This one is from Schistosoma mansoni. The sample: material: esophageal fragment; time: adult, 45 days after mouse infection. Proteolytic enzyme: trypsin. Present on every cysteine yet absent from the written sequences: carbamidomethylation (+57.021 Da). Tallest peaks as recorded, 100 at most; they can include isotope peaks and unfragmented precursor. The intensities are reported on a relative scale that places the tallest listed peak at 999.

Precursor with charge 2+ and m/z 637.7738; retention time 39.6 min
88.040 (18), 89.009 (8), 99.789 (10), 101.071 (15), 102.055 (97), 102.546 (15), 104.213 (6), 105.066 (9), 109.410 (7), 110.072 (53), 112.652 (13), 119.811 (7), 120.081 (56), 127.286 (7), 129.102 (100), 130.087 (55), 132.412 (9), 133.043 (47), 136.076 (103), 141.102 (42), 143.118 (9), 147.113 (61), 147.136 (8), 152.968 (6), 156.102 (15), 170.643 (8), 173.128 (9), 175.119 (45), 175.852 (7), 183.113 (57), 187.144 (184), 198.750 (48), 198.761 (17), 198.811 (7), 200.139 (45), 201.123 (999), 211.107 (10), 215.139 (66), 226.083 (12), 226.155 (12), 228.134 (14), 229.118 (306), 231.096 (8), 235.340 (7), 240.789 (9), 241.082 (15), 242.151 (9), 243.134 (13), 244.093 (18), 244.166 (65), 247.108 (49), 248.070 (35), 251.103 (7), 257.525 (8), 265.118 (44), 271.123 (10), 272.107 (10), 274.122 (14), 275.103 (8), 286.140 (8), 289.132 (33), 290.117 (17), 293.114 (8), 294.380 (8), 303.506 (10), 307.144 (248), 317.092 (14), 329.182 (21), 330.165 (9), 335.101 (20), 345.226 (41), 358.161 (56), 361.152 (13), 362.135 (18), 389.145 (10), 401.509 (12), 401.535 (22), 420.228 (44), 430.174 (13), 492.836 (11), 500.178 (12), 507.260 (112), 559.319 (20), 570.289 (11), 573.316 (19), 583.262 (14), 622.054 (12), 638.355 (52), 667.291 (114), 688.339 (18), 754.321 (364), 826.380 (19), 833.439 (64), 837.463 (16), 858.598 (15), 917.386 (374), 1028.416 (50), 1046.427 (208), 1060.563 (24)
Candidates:
1. DLEYSCSLCK	very high, 99%
Elemental formula: C52H83N13O20S2
Monoisotopic mass: 1273.5319 Da
Mass error: +0.9 ppm
Bonds covered: 8 of 9
Protein: C2H2-type domain-containing protein (A0A5K4F0M7)
Residues: 357-366
Taxon: Schistosoma mansoni
Identified fragments: 88.040 [a1]; 102.055 [imm. E]; 129.102 [y1-H2O]; 130.087 [y1-NH3]; 133.043 [imm. C(cam)]; 136.076 [imm. Y]; 147.113 [y1]; 201.123 [a2]; 211.107 [b2-H2O]; 215.139 [int LE-CO]; 229.118 [b2]; 243.134 [int LE]; 248.070 [int SC]; 251.103 [int YS]; 265.118 [int EY-CO]; 274.122 [int LC]; 275.103 [int EY-H2O]; 289.132 [y2-H2O]; 290.117 [y2-NH3]; 293.114 [int EY]; 307.144 [y2]; 317.092 [int SCS-H2O]; 330.165 [a3]; 335.101 [int SCS]; 358.161 [b3]; 361.152 [int CSL]; 420.228 [y3]; 507.260 [y4]; 667.291 [y5]; 754.321 [y6]; 917.386 [y7]; 1028.416 [y8-H2O]; 1046.427 [y8]